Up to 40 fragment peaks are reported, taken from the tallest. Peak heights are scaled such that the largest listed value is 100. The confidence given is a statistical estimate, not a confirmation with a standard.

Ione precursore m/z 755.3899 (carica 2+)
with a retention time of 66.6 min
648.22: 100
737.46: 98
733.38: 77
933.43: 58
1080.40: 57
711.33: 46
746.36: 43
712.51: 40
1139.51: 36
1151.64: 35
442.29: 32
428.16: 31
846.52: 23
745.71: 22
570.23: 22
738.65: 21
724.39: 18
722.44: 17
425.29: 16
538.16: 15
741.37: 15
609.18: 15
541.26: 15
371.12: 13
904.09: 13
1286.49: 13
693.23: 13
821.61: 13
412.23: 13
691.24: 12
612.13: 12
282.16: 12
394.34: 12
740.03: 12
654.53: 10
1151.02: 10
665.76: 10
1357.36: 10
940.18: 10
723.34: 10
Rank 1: STGLAFSLYQAM[Oxidation]AK[Label:13C(6)]
Probability correct: 99%
Not ruled out: nothing close
Mods: oxidation on M12 and a heavy SILAC label on K14
Matched intensity: 44%
Bond coverage: 10 of 13
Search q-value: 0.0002
Source protein: Serpin H1 (Serpinh1, P19324)
Protein positions: 46-59
Measured neutral mass: 1508.765 Da
Assigned peaks: y3 (371.12) | b5-H2O (412.23) | y4-NH3 (425.29) | y4 (442.29) | y9++ (541.26) | y5 (570.23) | y6 (733.38) | parent-H2O++ (746.36) | y7 (846.52) | y8 (933.43) | y9 (1080.40) | b11 (1139.51) | y10 (1151.64) | b12 (1286.49) | b13 (1357.36)

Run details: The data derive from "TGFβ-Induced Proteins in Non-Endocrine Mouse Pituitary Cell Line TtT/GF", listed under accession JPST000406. organism=Mus musculus. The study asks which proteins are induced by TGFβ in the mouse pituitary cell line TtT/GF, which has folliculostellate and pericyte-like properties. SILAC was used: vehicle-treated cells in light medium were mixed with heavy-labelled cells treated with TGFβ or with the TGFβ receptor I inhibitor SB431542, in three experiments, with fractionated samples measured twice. Sample conditions: strain: TtT/GF; material: cultured cells; silac mix: vehicle (light) and TGFβ (heavy); fraction: fraction 20. Proteolytic enzyme: trypsin. Mass spectrometer used: LTQ Orbitrap. Fragments were measured at unit resolution, so match them within 0.5 m/z.